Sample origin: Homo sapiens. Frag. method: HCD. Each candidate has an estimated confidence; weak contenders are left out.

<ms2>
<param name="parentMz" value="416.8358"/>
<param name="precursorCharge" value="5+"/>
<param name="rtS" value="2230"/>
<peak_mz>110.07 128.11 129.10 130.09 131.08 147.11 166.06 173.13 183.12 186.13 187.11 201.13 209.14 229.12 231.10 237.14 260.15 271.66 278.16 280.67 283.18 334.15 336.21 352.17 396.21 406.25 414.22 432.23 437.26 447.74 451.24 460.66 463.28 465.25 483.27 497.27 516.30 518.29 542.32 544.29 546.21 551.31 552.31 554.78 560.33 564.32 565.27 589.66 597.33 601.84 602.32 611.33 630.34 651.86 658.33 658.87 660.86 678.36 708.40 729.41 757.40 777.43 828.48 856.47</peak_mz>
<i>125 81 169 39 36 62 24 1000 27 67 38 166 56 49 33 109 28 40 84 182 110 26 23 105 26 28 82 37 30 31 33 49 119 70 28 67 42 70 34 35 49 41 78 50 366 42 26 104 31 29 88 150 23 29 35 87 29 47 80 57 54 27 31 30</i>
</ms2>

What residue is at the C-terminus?
That is lysine (K).

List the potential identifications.
SILDVHVNVGGRSSVPGKMK
Estimated probability: 99%
Not ruled out: nothing close

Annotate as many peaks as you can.
  173.13 a2
  560.33 y5
  280.67 y5^2
  129.10 y1-18
  201.13 b2
  110.07 immonium H
  463.28 y4
  283.18 internal PGK
  237.14 internal VH
  352.17 internal DVH
  589.66 y17^3
  658.87 y13^2
  278.16 y2
  414.22 internal PGKM
  708.40 y14^2
  552.31 y11^2
  518.29 y15^3
  465.25 internal LDVH
  186.13 internal GK
  147.11 y1
  729.41 y7-17
  209.14 internal VH-28
  229.12 internal LD
  551.31 y16^3
  130.09 y1-17
  187.11 internal SV
  451.24 internal DVHV
  601.84 y12^2
  260.15 y2-18
  406.25 y3
  183.12 b2-18
  336.21 internal VHV

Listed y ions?
y1, y2, y3, y4, y5, y11, y12, y13, y14, y15, y16 and y17.